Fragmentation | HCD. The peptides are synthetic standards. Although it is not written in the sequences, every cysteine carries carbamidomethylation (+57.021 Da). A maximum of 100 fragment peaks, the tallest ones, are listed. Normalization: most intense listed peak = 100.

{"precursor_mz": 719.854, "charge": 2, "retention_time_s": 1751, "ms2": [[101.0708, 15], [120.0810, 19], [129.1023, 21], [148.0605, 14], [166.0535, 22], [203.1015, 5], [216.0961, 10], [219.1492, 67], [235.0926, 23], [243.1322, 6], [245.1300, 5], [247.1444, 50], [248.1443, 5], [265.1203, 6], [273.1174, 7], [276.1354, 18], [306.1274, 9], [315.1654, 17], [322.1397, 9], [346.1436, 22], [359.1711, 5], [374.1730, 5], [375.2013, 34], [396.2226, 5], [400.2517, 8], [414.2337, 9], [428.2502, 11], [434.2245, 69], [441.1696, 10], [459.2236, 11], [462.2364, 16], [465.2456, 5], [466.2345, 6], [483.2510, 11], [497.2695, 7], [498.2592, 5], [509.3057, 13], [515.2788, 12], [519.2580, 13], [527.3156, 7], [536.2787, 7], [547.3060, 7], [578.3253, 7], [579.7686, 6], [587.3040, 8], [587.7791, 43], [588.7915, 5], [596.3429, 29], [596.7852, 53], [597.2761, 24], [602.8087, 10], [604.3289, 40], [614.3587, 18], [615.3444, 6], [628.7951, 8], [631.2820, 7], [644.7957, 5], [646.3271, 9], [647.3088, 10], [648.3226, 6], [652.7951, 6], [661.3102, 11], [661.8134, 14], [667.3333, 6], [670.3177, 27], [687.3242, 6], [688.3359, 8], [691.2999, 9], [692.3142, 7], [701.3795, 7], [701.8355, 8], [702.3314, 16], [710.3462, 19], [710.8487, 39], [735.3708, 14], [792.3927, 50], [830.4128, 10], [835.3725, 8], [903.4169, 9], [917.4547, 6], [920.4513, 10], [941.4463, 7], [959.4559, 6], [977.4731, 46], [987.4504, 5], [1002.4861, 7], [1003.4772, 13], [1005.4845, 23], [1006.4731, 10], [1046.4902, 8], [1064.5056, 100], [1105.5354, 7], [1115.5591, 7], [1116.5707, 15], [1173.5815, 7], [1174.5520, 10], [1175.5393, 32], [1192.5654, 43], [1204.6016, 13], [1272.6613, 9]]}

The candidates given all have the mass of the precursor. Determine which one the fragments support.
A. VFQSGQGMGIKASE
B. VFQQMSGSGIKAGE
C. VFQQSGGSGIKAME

Choice A, VFQSGQGMGIKASE.

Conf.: confident, 99%
Identified fragments:
ion	m/z
y11	1064.5056
y4	434.2245
a2	219.1492
y12²⁺	596.7852
y8	792.3927
b2	247.1444
y10	977.4731
y12	1192.5654
y12-H2O²⁺	587.7791
y6	604.3289
precursor-H2O²⁺	710.8487
b3	375.2013
y12-NH3	1175.5393
y13²⁺	670.3177
b10	1005.4845
y2	235.0926
immonium F	120.0810
FQ internal	276.1354
b4	462.2364
immonium Q	101.0708
y1	148.0605
y7	735.3708
y13-NH3²⁺	661.8134
b5	519.2580
b12	1204.6016
y13-H2O²⁺	661.3102
QS internal	216.0961
y9	920.4513
y12-H2O	1174.5520
b6	647.3088
b12²⁺	602.8087
y9-NH3	903.4169
y3	306.1274
b13²⁺	646.3271
y11-H2O	1046.4902
b8	835.3725
y6-NH3	587.3040
QSG internal	273.1174
y5	547.3060
b11-H2O	1115.5591
y10-H2O	959.4559